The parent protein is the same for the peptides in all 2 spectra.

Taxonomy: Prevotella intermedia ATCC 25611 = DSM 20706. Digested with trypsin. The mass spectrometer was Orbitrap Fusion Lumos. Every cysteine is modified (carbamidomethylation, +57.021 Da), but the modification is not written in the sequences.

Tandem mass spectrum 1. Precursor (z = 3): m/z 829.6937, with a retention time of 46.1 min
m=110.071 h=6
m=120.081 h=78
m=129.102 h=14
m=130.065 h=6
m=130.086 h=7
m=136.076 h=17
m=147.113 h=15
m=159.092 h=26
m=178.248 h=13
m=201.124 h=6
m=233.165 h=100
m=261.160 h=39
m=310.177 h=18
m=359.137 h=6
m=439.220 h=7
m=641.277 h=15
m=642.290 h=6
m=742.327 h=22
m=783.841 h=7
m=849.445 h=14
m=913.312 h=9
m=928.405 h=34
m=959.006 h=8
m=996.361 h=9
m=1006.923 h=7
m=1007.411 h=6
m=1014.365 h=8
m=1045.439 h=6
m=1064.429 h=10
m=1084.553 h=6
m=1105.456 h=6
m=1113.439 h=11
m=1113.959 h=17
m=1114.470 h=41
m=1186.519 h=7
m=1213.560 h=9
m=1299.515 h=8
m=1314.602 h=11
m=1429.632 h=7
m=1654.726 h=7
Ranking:
  FIVDDEN(deam)SHDTVWWTSDEYK [fairly confident, 90%]
Assignments:
a2: 233.165
immonium F: 120.081
y18^2+ iso1: 1114.470
b2: 261.160
y7: 928.405
immonium W: 159.092
y6: 742.327
y2: 310.177
y18^2+: 1113.959
immonium Y: 136.076
y5: 641.277
y1: 147.113
y1-18: 129.102
y10: 1314.602
y17^2+: 1064.429
y9: 1213.560
y11: 1429.632
y12^2+: 783.841
y1-17: 130.086
y16^2+: 1006.923
y3: 439.220
int(TV): 201.124
immonium H: 110.071
y18-17^2+: 1105.456

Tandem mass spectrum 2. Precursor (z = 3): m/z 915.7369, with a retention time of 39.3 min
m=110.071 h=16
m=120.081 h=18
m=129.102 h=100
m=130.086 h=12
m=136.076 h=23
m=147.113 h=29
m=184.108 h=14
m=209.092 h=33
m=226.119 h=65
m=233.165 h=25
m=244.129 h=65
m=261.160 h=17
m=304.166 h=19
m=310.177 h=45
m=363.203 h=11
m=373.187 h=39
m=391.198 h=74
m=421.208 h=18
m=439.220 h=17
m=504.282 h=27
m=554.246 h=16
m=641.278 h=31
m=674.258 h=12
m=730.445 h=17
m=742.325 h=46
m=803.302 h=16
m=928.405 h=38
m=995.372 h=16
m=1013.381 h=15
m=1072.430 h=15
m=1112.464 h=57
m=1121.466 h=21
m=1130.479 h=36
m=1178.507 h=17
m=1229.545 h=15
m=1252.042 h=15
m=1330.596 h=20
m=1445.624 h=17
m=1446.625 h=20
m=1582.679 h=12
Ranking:
  DKFIVDDENSHDTVW(ox)WTSDEYK [fairly confident, 90%]
Assignments:
y1-18: 129.102
b3: 391.198
b2: 244.129
b2-18: 226.119
y8-18: 1112.464
y6: 742.325
y2: 310.177
b3-18: 373.187
y7: 928.405
y8: 1130.479
y5: 641.278
y1: 147.113
b4: 504.282
int(FI-28): 233.165
immonium Y: 136.076
y18^2+: 1121.466
y10: 1330.596
y11 iso1: 1446.625
y3-18: 421.208
immonium F: 120.081
y3: 439.220
y11: 1445.624
int(FI): 261.160
y4: 554.246
immonium H: 110.071
y9: 1229.545
y12: 1582.679
y1-17: 130.086
a3: 363.203

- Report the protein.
  Phosphoenolpyruvate carboxykinase (ATP) (pckA, A0A2D3L7E1).

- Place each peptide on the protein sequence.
  DKFIVDDENSHDTVWWTSDEYK (66-87), FIVDDENSHDTVWWTSDEYK (68-87).

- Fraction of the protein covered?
  The peptides include 22 of the 537 residues of the protein (4%).